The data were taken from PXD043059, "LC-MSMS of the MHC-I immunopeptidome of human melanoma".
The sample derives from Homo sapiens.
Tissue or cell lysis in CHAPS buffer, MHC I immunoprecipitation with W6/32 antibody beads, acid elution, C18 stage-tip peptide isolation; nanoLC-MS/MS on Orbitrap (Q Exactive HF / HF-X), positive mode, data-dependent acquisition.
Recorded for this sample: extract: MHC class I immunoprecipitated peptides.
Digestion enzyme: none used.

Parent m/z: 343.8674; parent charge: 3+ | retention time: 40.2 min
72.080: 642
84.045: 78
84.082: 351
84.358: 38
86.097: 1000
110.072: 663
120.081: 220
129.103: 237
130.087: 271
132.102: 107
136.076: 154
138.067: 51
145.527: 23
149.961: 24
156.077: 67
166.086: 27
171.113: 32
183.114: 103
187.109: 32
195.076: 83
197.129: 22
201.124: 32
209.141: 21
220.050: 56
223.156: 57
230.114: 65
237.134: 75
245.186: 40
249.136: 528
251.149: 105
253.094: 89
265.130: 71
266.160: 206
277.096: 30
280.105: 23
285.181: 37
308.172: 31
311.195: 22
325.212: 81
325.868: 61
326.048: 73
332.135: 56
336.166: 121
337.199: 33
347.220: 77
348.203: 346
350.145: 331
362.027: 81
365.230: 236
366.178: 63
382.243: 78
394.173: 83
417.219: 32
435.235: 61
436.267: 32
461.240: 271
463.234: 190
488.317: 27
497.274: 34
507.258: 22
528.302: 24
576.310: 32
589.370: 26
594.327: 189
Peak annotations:
y1 +L: 132.102
y2 +L: 245.186
y3 +H: 382.243
y4 +D: 497.274
y4^2+: 249.136
y5 +P: 594.327
b2 +KH: 266.160
b3 +V: 365.230
b4 +A: 436.267
y5-H2O: 576.310
b3-H2O: 347.220
b3-NH3: 348.203
internal VA: 171.113
internal HV-CO: 209.141
internal HL-CO: 223.156
internal HV: 237.134
internal HL: 251.149
internal DH: 253.094
internal HVA: 308.172
internal PDH: 350.145
internal DHL: 366.178
internal PDHL: 463.234
Imm-V: 72.080
Imm-K-NH3: 84.082
Imm-L/I: 86.097
Imm-H: 110.072
Interpretation: KHVAPDHLL
Conf.: 99%
Modified residues: none | Chemical formula: C47H76N14O12 | Calculated monoisotopic mass: 1028.5767 Da | Precursor error: +3.5 ppm | Explained intensity: 66% | Bond coverage: 7 of 8 | From protein: Bromodomain and WD repeat-containing protein 1 (BRWD1, Q9NSI6) | Order taken from the database: K1-H2